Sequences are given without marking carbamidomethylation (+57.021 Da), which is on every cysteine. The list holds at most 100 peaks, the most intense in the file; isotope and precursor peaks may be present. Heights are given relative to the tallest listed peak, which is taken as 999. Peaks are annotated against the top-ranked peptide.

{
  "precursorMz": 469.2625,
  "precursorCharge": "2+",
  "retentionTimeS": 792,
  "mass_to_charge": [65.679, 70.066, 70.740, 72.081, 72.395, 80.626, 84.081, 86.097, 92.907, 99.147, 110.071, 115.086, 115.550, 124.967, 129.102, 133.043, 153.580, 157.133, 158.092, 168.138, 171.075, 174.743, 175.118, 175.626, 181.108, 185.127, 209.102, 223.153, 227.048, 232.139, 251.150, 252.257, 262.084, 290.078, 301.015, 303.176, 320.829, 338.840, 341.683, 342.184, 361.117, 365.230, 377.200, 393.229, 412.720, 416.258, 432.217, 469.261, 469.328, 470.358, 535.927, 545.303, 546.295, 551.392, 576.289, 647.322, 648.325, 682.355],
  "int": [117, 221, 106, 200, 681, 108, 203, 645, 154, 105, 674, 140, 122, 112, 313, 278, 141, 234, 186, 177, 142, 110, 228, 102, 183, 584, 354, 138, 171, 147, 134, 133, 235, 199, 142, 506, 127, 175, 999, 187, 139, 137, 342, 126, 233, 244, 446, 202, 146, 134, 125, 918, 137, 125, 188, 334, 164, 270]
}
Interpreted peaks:
| m/z | ion |
|---|---|
| 175.118 | y1+ +R |
| 232.139 | y2+ +G |
| 303.176 | y3+ +A |
| 432.217 | y4+ +E |
| 545.303 | y5+ +L |
| 682.355 | y6+ +H |
| 341.683 | y6++ |
| 377.200 | y7++ +A |
| 412.720 | y8++ +A |
| 185.127 | b2+ +LA |
| 158.092 | y1-NH3+ |
| 157.133 | a2+ |
| 469.261 | prec++ |
| 181.108 | internal AH-CO |
| 209.102 | internal AH |
| 223.153 | internal HL-CO |
| 251.150 | internal HL |
| 86.097 | Imm-L/I |
| 110.071 | Imm-H |
| 342.184 | y6++ M+1 |
Proposed peptide: LAAHLEAGR
ID confidence: 99%
Precursor mass error: -3.9 ppm | Intensity explained: 53% | Bonds covered: 8 of 8 | Source protein: Glycine--tRNA ligase beta subunit (glyS, A0A0K2GG37) | Location: 668-676 | Organism: Nitrospira moscoviensis | Neutral mass: 936.510 Da | Order taken from the database: none

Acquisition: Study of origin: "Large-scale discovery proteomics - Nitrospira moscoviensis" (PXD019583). Organism: Nitrospira moscoviensis. The sample: run type: fraction series; strain: M-1; genome: NZ_CP011801.1; material: cells; medium: NOB mineral salts medium with nitrite; setting: membrane bioreactor, steady state; extract: soluble protein fraction, high pH reversed-phase fractionated; fraction: high pH fraction 8. Proteins were subjected to digestion with trypsin. The experiment used Q Exactive as its mass spectrometer.